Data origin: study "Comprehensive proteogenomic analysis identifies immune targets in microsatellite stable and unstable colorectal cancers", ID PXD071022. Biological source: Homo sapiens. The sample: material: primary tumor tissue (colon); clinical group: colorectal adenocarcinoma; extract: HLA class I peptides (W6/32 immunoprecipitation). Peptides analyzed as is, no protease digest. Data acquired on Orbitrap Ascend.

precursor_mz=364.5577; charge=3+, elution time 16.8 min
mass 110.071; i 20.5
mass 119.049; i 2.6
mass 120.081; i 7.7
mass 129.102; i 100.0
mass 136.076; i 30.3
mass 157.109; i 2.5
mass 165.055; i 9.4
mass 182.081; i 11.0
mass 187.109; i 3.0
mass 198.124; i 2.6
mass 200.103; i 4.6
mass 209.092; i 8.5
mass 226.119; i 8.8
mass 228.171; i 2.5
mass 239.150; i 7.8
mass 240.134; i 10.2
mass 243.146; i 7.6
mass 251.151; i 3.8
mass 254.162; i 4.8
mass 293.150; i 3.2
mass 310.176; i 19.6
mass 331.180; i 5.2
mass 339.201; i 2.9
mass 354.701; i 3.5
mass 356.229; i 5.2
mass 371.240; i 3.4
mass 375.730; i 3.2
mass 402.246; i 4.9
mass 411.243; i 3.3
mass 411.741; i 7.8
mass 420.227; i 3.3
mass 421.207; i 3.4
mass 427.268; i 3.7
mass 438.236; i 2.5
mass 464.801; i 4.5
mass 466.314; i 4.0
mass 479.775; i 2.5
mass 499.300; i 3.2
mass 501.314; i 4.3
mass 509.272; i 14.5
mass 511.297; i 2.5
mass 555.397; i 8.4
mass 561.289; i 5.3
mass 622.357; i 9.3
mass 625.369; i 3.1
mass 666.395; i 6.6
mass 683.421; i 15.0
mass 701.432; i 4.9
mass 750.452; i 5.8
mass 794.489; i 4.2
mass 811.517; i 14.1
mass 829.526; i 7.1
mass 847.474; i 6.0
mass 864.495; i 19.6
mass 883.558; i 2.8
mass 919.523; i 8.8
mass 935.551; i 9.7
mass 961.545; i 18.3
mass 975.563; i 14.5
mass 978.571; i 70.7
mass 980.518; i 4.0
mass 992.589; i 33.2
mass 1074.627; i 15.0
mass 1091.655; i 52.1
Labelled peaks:
- 136.08: imm. Y
- 182.08: y1+
- 228.17: b2+
- 293.15: y2-NH3+
- 310.18: y2+
- 356.23: internal NKL
- 371.24: internal KNK
- 375.73: y6++
- 420.23: y3-H2O+
- 421.21: y3-NH3+
- 427.27: internal NKLA
- 438.24: y3+
- 509.27: y4+
- 622.36: y5+
- 750.45: y6+
- 847.47: y7-NH3+
- 864.50: y7+
- 975.56: y8-NH3+
- 992.59: y8+
- 1091.66: precursor+
Top hit: VKNKLAQKY
Confidence: 99%
Alternatives: none found
Modified residues: none | Chemical formula: C50H86N14O13 | Calculated mass: 1090.6499 Da | Error: +1.3 ppm | Explained intensity: 35% | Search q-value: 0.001 | Protein match: Calponin-1 (CNN1, P51911) | Organism: Homo sapiens